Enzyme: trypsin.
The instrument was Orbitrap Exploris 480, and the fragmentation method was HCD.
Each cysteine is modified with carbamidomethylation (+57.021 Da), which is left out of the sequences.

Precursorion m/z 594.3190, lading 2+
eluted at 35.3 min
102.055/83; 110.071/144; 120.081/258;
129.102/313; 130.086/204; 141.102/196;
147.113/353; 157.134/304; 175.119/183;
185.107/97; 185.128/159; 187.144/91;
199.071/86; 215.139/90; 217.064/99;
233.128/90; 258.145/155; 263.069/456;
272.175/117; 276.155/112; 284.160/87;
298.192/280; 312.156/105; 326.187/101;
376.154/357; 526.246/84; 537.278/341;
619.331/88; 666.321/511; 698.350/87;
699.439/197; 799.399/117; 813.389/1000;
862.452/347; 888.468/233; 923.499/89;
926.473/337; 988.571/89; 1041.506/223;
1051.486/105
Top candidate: (+26.02)-LWDKETLEK
Chance of being right: 85%
Modified residues: an acetaldehyde adduct on the N-terminus | Theoretical neutral mass: 1186.6234 Da | Bond coverage: 6 of 8 | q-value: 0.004 | Order not shown by the fragments: L1-W2, D3-K4
Assignments:
immonium E	102.055
y1-H2O	129.102
y1-NH3	130.086
y1	147.113
y2-H2O	258.145
y2	276.155
a2	298.192
b2	326.187
y5	619.331
b5	698.350
b6	799.399
y7	862.452